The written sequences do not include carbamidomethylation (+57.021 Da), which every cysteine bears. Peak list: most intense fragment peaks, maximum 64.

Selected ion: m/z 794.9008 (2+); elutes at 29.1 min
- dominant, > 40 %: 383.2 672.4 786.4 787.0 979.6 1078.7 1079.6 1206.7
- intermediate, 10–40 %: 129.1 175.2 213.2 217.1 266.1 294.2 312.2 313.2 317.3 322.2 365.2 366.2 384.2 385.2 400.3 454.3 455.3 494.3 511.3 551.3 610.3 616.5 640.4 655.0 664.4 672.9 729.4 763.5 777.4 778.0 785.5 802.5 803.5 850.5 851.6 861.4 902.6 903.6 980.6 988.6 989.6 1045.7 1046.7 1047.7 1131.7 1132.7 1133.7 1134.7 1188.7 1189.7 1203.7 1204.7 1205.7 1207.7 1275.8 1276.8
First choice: MNHQVESVLNYVR
Conf.: confident, 99%
Theoretical neutral mass: 1587.7828 Da; Mass error: +2.7 ppm; Bonds covered: 10 of 12; Organism: Nitrosopumilus maritimus; Stretches of unproven order: N10-V12
Assignments: 175.2 [y1], 365.2 [b3-H2O], 383.2 [b3], 494.3 [b4-NH3], 511.3 [b4], 551.3 [y4], 610.3 [b5], 664.4 [y5], 672.4 [y11^2], 729.4 [y12^2], 763.5 [y6], 850.5 [y7], 851.6 [y7 isotope], 979.6 [y8], 980.6 [y8 isotope], 1078.7 [y9], 1079.6 [y9 isotope], 1188.7 [y10-H2O], 1189.7 [y10-NH3], 1206.7 [y10], 1207.7 [y10 isotope]

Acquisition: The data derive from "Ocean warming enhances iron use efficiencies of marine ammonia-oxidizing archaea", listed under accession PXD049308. The sample was taken from Nitrosopumilus maritimus SCM1. Sample details: strain: SCM1; material: whole cells; medium: trace metal clean medium with 1 mM ammonia. Digestion enzyme: trypsin. Source instrument: Orbitrap Fusion. Fragments were measured at unit resolution, so match them within 0.5 m/z.